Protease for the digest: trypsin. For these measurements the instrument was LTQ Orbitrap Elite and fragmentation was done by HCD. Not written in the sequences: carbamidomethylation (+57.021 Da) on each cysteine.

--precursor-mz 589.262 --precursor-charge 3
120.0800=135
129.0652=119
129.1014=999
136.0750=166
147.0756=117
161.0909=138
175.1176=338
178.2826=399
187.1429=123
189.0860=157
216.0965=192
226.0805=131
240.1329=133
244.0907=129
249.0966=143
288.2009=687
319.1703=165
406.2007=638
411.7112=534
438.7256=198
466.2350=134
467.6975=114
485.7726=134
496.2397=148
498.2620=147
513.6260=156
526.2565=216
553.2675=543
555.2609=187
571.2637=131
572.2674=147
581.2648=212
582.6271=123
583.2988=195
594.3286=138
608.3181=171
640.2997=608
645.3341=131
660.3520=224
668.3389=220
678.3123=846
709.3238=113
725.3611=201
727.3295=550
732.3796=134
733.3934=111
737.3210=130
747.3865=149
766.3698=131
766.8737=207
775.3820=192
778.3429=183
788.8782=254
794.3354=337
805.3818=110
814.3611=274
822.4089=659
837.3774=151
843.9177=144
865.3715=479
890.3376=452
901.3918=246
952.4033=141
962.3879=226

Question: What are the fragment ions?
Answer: 175.12: y1 +R; 319.17: y3 +SG; 406.20: y4 +S; 553.27: y5 +F; 640.30: y6 +S; 727.33: y7 +S; 814.36: y8 +S; 901.39: y9 +S; 737.32: b6; 794.34: b7 +G; 865.37: b8 +A; 952.40: b9 +S; 709.32: y7-H2O; 467.70: b9-H2O^2+; 837.38: a8; 216.10: internal SGA; 120.08: imm. F; 136.08: imm. Y

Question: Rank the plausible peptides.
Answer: DYRQSSGASSSSFSSGR (almost certain, 99%)

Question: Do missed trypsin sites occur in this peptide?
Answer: Uncut after R3; total 1.